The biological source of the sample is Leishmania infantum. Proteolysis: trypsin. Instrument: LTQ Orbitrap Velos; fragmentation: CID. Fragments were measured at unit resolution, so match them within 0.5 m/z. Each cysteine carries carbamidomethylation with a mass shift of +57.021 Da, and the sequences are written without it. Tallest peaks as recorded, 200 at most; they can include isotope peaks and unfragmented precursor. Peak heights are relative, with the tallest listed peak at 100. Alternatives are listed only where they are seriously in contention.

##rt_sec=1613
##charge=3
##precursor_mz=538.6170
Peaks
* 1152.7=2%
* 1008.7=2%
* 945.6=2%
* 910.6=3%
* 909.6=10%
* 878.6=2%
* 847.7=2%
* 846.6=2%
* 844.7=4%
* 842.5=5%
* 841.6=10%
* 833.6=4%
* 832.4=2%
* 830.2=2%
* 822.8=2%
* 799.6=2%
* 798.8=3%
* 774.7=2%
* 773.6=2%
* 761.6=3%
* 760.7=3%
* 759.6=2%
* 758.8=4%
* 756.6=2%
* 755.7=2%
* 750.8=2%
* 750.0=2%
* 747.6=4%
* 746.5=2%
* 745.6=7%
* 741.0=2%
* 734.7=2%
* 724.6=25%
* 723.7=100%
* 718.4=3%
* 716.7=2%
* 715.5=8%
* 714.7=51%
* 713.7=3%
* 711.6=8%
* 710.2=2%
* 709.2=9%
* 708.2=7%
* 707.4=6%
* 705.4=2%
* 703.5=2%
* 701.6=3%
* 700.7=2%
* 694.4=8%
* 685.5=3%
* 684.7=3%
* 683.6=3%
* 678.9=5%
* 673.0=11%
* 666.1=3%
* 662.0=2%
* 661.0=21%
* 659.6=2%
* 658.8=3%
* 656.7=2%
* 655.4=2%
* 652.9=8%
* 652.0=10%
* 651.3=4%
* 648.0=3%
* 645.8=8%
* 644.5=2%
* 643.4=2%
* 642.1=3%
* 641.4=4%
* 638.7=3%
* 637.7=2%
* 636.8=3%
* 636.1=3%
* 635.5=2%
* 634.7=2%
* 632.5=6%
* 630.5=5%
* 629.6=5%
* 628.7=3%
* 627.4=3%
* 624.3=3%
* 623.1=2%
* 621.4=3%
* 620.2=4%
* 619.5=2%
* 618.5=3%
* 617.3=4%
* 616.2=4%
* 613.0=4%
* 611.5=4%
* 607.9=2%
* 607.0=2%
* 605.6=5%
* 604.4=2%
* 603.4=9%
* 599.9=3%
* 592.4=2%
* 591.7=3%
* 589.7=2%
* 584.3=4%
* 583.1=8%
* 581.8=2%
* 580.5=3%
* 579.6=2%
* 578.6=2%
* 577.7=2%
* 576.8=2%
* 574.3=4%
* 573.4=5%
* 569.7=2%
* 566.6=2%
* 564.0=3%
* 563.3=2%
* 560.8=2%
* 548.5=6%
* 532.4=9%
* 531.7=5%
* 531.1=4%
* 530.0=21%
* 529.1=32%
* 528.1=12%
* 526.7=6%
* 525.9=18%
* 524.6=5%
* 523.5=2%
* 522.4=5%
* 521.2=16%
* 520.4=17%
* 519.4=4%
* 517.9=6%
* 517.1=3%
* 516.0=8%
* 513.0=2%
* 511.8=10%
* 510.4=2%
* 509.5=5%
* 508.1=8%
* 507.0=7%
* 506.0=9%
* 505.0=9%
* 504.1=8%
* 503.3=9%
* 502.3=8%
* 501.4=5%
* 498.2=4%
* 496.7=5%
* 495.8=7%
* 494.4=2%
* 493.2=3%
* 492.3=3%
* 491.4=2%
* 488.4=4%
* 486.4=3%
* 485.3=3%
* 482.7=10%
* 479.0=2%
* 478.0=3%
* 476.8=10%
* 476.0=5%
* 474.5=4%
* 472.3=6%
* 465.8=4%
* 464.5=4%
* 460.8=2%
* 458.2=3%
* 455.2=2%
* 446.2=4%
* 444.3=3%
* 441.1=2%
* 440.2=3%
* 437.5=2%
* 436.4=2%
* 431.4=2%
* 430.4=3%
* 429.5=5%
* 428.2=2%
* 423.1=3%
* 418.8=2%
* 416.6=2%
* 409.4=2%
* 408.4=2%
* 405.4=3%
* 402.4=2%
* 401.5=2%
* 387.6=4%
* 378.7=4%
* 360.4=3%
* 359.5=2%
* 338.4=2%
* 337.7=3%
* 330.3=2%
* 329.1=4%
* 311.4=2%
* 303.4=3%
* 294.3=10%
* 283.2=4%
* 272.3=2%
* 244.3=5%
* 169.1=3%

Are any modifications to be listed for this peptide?
Negative.

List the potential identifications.
PAPAVHTVFGVEDFK
Est. probability: 85%
Competing matches: other 15%

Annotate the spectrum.
  169.1 b2
  294.3 y2
  482.7 y13(3+)
  603.4 b12(2+)
  652.0 b13-H2O(2+)
  661.0 b13(2+)
  694.4 y6
  714.7 y13-H2O(2+)
  723.7 y13(2+)
  841.6 y7
  842.5 y7 isotope

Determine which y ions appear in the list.
y2, y6, y7 and y13.